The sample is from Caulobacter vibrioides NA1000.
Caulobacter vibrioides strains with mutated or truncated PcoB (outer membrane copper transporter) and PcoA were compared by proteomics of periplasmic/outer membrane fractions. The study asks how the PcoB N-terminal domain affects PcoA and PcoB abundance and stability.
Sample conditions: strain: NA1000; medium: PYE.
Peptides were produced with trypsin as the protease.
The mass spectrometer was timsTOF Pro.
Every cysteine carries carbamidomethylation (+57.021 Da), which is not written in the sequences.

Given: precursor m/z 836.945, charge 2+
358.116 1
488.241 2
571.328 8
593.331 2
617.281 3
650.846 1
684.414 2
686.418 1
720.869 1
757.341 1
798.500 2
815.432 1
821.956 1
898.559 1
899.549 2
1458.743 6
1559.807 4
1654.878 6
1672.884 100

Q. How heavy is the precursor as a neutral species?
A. 1671.875 Da, obtained as 2 × (m/z − 1.00728).

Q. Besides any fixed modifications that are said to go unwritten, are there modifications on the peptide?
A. Yes. Mods: deamidation on Q6.

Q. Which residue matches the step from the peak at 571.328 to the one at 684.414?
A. Observed 113.086, residue mass 113.084, matched to leucine or isoleucine (L/I).

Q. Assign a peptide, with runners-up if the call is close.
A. ITSADQ(+0.98)SATLIGNKPR
Confidence: 98%

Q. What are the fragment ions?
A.
mz,ion
1672.884,p
571.328,y5
1458.743,y14
1559.807,y15
617.281,b6
684.414,y6
488.241,b5
593.331,y11^2
898.559,y8
720.869,y14-H2O^2
757.341,b8-H2O
650.846,y12^2

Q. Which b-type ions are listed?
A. b5 and b6.